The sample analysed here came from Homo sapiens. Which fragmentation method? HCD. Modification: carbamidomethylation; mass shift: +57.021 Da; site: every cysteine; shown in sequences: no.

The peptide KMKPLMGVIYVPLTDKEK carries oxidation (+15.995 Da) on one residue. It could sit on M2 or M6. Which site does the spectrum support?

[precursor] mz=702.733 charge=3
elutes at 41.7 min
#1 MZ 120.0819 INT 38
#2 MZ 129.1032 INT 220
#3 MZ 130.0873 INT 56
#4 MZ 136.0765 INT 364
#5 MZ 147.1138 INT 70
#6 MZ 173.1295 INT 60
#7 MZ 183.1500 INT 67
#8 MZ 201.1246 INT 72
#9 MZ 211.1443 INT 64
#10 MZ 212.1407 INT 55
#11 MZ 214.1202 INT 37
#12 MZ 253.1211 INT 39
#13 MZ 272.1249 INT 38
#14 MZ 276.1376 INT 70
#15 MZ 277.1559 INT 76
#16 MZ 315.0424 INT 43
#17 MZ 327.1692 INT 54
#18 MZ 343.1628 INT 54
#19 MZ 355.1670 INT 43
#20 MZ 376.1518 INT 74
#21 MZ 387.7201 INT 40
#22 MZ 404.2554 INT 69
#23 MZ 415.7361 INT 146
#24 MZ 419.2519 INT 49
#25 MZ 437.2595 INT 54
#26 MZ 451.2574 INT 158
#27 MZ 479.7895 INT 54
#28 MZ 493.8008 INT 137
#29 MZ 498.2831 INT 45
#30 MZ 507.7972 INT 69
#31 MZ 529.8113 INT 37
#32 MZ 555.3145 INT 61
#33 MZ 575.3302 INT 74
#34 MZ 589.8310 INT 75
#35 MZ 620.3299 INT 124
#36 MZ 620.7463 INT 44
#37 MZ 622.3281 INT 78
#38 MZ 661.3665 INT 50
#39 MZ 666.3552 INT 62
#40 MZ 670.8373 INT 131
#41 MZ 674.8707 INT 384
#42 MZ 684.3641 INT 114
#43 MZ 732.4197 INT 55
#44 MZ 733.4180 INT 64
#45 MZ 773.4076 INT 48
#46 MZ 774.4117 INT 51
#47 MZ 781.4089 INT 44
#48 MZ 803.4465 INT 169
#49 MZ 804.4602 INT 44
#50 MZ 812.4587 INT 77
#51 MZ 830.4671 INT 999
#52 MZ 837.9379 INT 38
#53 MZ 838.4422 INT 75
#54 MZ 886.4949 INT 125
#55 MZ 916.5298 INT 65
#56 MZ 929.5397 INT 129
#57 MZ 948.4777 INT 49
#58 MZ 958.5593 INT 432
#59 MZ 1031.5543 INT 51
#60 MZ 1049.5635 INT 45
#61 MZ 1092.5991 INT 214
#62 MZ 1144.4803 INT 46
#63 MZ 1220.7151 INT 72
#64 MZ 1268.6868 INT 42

Ion(s) b2+ at 276.1376 and y14++ at 803.4465: match for M2, no match for M6. M2 bears the modification, and the peptide is KM[Oxidation]KPLMGVIYVPLTDKEK.

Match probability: 0.90
Alternatives: KMKPLM[Oxidation]GVIYVPLTDKEK (prob. 0.10)
Fragment assignments (top candidate): 147.11 y1+, 404.26 y3+, 620.33 y5+, 733.42 y6+, 830.47 y7+, 415.74 y7++, 929.54 y8+, 1092.60 y9+, 803.45 y14++, 276.14 b2+, 451.26 b8++, 507.80 b9++, 129.10 y1-H2O+, 130.09 y1-NH3+, 812.46 y7-H2O+, 212.14 b2-CH4SO+, 183.15 int PL-CO, 211.14 int PL, 277.16 int IY, 555.31 int PLTDK, 684.36 int PLTDKE, 136.08 imm Y